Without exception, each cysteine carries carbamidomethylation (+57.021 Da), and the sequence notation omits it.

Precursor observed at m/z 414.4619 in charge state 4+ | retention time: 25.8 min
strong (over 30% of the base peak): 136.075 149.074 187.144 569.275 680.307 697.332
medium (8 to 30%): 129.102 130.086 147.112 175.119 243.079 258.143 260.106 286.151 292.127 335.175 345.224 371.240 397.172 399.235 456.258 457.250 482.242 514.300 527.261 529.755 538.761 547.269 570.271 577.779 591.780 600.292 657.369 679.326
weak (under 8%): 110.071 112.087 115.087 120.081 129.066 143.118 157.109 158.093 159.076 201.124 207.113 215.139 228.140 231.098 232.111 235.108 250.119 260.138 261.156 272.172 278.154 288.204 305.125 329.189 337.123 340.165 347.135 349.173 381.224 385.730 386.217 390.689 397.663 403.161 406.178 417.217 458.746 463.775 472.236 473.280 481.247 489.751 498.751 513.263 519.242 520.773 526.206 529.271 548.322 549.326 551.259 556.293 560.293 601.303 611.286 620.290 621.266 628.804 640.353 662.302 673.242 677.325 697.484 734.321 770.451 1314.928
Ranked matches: {"RELYDRYGEQGLR": "99%"}
Modifications: none
Chemical formula: C71H111N23O23
Calculated monoisotopic mass: 1653.8223 Da
Precursor error: -2.3 ppm
Stretches of unproven order: R1-E2
Fragment assignments: 175.119 (y1) | 288.204 (y2) | 345.224 (y3) | 473.280 (y4) | 547.269 (y9^2+) | 628.804 (y10^2+) | 286.151 (b2) | 399.235 (b3) | 677.325 (b5) | 417.217 (b6^2+) | 498.751 (b7^2+) | 527.261 (b8^2+) | 591.780 (b9^2+) | 157.109 (y1-H2O) | 158.093 (y1-NH3) | 456.258 (y4-NH3) | 481.247 (y8-NH3^2+) | 538.761 (y9-NH3^2+) | 620.290 (y10-NH3^2+) | 381.224 (b3-H2O) | 371.240 (a3) | 112.087 (imm(R-NH3)) | 136.075 (imm(Y))

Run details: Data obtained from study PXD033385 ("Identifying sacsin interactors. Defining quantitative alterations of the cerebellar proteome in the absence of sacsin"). Species in the dataset: Homo sapiens and Mus musculus. Digestion was done with trypsin. The technique used to fragment the peptides was HCD.